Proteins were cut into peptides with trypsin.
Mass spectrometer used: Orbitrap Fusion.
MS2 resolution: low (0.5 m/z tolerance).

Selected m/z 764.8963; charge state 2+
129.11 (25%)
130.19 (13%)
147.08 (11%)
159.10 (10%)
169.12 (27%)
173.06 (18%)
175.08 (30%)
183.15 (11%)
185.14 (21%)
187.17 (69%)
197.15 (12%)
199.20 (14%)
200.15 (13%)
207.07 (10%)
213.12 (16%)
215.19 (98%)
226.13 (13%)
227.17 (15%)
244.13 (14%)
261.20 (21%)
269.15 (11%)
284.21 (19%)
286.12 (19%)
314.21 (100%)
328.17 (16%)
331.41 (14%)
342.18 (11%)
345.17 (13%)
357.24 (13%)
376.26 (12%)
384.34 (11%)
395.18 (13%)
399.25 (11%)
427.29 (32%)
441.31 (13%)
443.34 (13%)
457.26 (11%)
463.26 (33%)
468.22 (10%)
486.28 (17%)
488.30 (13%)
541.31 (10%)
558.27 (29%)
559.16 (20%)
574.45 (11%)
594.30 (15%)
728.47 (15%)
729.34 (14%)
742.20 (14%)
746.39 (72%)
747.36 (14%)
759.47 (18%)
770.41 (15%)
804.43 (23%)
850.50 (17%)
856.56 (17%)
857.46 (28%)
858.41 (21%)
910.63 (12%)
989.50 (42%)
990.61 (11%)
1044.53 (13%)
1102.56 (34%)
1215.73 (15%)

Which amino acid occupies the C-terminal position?
Lysine, i.e. K.

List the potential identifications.
DVVLLDQPSVSDNK
Match probability: 99%

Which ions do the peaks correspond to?
b3 (314.21), b2 (215.19), y7 (746.39), a2 (187.17), y9 (989.50), y10 (1102.56), y4 (463.26), b4 (427.29), y8-NH3 (857.46), y1-H2O (129.11), y2 (261.20), a3 (286.12), y11 (1215.73), y7 iso1 (747.36), y2-NH3 (244.13), b2-H2O (197.15), y3 (376.26), a4 (399.25), y1 (147.08), y9 iso1 (990.61)

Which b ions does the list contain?
b2, b3 and b4.